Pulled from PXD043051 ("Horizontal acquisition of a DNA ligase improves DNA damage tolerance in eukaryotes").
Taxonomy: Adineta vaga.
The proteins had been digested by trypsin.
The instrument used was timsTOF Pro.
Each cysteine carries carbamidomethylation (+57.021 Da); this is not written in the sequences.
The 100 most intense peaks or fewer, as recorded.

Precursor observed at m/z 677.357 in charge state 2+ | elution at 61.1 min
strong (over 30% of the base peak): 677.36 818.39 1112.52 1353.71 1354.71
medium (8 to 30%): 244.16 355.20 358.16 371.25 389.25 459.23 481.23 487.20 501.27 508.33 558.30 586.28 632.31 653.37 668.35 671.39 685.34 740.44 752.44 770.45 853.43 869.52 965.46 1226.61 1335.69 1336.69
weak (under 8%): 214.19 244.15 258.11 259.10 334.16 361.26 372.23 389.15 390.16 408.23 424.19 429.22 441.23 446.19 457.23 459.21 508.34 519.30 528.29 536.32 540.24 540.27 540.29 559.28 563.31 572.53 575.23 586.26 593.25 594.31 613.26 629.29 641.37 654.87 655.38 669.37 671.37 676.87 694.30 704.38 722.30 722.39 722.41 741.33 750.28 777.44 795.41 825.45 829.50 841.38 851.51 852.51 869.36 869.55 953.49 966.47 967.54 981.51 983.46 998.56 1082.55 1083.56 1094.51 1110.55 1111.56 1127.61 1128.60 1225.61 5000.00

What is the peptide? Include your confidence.
1) KLFFWMQEPK [99%]

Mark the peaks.
214.19 a2, 244.16 y2, 355.20 y3-H2O, 361.26 a3, 371.25 b3-H2O, 372.23 b3-NH3, 389.25 b3, 446.19 internal WMQ, 481.23 internal FFW, 501.27 y4, 508.33 a4, 519.30 b4-NH3, 536.32 b4, 575.23 internal WMQE, 632.31 y5, 668.35 precursor-H2O 2+, 677.36 precursor 2+, 722.41 b5, 818.39 y6, 825.45 a6, 853.43 b6, 965.46 y7, 981.51 b7, 1082.55 a8, 1083.56 a8 isotope, 1094.51 y8-H2O, 1110.55 b8, 1112.52 y8, 1225.61 y9, 1353.71 precursor, 1354.71 precursor isotope

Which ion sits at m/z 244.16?
At m/z 244.16 the ion is y2, which denotes the last 2 residues (PK), charge 1+.

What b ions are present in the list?
b3, b4, b5, b6, b7 and b8.